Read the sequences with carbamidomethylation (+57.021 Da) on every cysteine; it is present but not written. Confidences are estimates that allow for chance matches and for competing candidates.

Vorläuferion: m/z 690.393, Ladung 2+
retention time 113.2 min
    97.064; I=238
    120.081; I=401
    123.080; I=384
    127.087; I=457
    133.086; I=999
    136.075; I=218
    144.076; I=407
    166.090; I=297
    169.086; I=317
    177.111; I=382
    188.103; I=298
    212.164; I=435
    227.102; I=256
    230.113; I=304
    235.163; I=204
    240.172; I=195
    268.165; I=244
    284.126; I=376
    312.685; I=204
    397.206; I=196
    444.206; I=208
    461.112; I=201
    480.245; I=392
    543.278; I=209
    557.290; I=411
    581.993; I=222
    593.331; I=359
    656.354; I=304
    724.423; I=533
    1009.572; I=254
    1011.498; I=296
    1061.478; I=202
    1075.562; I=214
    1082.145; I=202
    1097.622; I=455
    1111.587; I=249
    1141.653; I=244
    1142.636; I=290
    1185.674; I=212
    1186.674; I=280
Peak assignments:
ion	m/z
b3+	230.113
b6+	557.290
b7+	656.354
y7+	724.423
Top hit: TGAIVDVPVGPELL (50%)

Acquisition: Experimental condition: organism: bacterioplankton community (unclassified bacteria); material: seawater, 0.2-3 µm filter fraction (free-living bacteria); setting: coastal North Sea, 1 m depth, spring phytoplankton bloom; time: sampling day 7; time of day: 9 pm (late); fraction: gel slice 19. Enzyme: trypsin. Spectra were recorded on Q Exactive using HCD fragmentation.